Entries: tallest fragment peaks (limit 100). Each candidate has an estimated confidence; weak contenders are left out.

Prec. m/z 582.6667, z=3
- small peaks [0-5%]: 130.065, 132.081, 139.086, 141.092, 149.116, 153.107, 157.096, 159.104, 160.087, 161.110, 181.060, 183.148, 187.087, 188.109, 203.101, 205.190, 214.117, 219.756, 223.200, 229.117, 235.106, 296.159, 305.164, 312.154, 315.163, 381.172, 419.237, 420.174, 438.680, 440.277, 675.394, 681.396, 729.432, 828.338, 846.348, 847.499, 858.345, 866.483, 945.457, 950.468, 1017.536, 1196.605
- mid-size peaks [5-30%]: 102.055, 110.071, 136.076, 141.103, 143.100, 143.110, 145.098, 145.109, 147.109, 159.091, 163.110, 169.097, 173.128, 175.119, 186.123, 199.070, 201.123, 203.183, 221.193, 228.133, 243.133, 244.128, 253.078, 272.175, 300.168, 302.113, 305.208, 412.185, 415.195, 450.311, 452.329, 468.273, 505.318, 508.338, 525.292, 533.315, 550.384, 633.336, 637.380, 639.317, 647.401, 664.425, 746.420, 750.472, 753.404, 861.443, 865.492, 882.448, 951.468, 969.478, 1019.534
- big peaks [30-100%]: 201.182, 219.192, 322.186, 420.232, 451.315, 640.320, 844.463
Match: [+304.2054]-YGDIESINVK[+304.2054] (0.99)
Molecular formula: C64[13C]14H128N18[15N]2O24; Theoretical neutral mass: 1744.9821 Da; Error: -2.2 ppm; Explained intensity: 29%; Observed mass: 1744.978 Da
Identified fragments: 451.315 [y1], 550.384 [y2], 664.425 [y3], 468.273 [b1], 525.292 [b2], 640.320 [b3], 753.404 [b4], 882.448 [b5], 969.478 [b6], 1196.605 [b8], 647.401 [y3-NH3], 951.468 [b6-H2O], 440.277 [a1], 315.163 [int SIN], 102.055 [E immonium], 136.076 [Y immonium]

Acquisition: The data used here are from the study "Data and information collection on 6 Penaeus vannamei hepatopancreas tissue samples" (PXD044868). The sample was prepared from Penaeus vannamei. Sample conditions: material: hepatopancreas; treatment: white spot syndrome virus infection; time: 12 h post infection. The peptides come from proteins digested with trypsin. The instrument in this experiment was Q Exactive HF.